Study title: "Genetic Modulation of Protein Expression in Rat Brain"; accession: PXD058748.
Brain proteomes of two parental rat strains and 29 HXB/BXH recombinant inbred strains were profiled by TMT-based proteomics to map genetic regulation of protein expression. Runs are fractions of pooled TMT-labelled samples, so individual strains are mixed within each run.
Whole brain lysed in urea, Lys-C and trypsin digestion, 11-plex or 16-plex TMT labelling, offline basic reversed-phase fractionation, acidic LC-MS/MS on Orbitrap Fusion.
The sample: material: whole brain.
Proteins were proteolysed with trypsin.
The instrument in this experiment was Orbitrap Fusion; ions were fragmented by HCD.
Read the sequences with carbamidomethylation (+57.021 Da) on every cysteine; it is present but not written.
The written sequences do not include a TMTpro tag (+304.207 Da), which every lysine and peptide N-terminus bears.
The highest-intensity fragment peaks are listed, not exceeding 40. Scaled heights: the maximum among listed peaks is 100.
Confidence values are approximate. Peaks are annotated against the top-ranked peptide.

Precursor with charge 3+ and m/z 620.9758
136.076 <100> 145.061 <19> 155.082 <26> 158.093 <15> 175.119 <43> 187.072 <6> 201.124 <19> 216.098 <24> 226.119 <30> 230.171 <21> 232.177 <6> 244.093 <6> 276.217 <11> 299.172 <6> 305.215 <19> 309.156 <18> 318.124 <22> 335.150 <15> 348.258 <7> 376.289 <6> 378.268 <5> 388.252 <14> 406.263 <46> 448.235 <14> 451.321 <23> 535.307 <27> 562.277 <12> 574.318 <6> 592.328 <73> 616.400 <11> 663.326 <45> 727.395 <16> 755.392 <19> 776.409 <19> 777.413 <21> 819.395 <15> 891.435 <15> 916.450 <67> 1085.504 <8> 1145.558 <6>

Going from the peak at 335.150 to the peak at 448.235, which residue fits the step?
Gap 113.085: leucine or isoleucine (L/I), residue mass 113.084.

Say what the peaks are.
175.119 y1 +R | 335.150 y2 +C | 448.235 y3 +I | 562.277 y4 +N | 663.326 y5 +T | 776.409 y6 +I | 891.435 y7 +D | 406.263 b1 +T | 535.307 b2 +E | 592.328 b3 +G | 755.392 b4 +Y | 1085.504 b8 | 158.093 y1-NH3 | 318.124 y2-NH3 | 574.318 b3-H2O | 378.268 a1 | 727.395 a4 | 145.061 int SG | 187.072 int EG | 216.098 int TN | 244.093 int GAD | 136.076 immonium Y | 305.215 whole tag

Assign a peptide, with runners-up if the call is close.
TEGYSGADITNICR 99%

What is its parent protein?
Katanin p60 ATPase-containing subunit A-like 1 (Katnal1, Q5XIK7), residues 410 to 423.

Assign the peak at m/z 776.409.
The peak at m/z 776.409 belongs to y6, i.e. the last 6 residues (ITNICR), charge 1+.